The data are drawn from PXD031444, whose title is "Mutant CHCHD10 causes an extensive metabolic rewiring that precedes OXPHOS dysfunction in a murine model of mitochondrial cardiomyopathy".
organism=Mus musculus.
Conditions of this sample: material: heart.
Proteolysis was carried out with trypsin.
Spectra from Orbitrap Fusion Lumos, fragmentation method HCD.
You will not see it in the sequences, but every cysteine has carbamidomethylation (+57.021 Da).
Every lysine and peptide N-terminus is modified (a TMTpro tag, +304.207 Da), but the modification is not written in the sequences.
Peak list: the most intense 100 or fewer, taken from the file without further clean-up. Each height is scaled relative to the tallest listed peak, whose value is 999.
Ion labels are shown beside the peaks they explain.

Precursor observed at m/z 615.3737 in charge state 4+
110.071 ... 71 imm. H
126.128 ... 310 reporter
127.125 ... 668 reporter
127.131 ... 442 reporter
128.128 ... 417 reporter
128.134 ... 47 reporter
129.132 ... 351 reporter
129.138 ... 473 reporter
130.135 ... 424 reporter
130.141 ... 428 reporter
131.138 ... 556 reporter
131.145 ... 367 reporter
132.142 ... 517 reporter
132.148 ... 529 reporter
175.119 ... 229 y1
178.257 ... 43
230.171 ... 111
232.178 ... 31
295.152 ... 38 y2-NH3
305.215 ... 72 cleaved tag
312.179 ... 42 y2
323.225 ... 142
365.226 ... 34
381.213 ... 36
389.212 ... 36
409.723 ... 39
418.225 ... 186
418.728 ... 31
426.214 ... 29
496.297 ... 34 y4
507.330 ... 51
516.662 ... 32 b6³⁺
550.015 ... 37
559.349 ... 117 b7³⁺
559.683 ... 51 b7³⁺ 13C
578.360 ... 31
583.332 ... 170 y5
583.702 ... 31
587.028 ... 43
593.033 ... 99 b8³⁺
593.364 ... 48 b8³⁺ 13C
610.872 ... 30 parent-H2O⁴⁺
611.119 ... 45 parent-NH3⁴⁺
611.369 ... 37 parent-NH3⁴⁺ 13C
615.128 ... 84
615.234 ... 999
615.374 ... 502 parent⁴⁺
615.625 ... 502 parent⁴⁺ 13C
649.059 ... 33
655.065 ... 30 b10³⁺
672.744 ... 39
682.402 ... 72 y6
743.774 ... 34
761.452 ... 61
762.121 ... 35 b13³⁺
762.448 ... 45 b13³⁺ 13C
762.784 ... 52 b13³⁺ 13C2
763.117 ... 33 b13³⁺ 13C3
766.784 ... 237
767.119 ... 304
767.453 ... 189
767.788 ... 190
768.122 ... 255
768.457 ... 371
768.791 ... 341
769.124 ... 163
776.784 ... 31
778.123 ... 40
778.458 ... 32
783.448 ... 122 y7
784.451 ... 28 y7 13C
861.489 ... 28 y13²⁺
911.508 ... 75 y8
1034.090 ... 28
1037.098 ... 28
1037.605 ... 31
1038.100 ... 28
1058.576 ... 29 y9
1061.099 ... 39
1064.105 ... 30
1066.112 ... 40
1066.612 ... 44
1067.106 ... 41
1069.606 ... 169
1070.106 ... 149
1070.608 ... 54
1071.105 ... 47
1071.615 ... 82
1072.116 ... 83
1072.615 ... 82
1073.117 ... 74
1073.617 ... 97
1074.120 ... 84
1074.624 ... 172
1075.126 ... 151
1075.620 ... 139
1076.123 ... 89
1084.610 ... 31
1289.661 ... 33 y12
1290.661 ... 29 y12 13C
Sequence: KKGSSFQTVSALHR
Confidence in the match: confident
Error: +0.8 ppm
Bonds covered: 10 of 13